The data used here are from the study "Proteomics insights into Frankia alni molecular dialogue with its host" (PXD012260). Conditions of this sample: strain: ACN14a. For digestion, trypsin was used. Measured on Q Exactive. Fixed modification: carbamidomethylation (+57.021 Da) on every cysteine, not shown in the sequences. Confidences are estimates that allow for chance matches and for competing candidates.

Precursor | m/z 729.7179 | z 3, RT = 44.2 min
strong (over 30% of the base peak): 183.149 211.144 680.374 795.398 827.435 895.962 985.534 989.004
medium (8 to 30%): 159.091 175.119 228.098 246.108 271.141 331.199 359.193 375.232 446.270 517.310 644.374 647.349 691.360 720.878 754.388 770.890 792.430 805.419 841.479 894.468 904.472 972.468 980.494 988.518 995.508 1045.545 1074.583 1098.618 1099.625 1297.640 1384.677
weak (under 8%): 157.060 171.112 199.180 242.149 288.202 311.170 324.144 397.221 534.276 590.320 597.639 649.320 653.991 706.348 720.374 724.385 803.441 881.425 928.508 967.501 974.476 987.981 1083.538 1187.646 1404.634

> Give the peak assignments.
y1 175.119; y3 375.232; y4 446.270; y5 517.310; y6 680.374; y7 795.398; y8 894.468; y9 995.508; y12 1384.677; y13++ 770.890; y14++ 827.435; y15++ 895.962; y16++ 989.004; y17++ 1045.545; b2 211.144; b3 397.221; b4 534.276; b12++ 754.388; y16-NH3++ 980.494; a2 183.149; int WH 324.144; Imm-W 159.091

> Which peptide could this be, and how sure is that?
PIWHIRPYETVDYAATVR
Match confidence: 0.99
Likely also present: SSALIGSPQQIIDK, charge 2, m/z 728.90; its peaks: b3 246.108; b4 359.193; y7 841.479; y8 928.508; y9 985.534; y10 1098.618